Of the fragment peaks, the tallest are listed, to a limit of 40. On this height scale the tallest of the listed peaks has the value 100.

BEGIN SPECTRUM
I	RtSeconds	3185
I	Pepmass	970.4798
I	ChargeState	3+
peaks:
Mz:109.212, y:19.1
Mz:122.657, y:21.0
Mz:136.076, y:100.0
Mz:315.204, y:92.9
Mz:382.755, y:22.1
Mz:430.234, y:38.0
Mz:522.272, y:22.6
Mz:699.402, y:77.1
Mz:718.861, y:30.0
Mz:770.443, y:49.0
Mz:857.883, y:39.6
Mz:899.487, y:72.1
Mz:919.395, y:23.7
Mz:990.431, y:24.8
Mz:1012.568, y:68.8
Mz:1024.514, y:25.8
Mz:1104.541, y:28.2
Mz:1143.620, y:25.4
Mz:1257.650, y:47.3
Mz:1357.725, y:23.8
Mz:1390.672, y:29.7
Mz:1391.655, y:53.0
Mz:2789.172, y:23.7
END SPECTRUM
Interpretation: ALPDGM(+15.99)GFNALTGEYVNMIEAGIVDPAK, probability 90%
Elemental formula: C128H201N31O42S2; Monoisotopic mass: 2908.3987 Da; Precursor mass error: +6.5 ppm; Share of listed intensity explained: 65%; Residues whose order the peaks leave open: A1-N9, L11-V16, G22-V24, P26-K28
Explained peaks: 136.076 immonium Y, 315.204 y3+, 699.402 y7+, 899.487 y9+, 1012.568 y10+, 770.443 y8+, 1257.650 y12+, 430.234 y4+, 1143.620 y11+, 990.431 b10+, 919.395 b9+

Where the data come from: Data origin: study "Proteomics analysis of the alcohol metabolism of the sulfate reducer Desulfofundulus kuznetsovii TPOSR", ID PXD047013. The specimen is from Desulfofundulus sp. TPOSR. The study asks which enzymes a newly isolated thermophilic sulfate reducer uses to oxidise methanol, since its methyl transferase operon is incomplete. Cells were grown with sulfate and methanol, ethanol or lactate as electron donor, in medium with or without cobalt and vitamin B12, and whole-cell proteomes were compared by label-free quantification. The protein sample was treated with trypsin for digestion. Mass spectrometer Orbitrap Exploris 480, fragmentation HCD.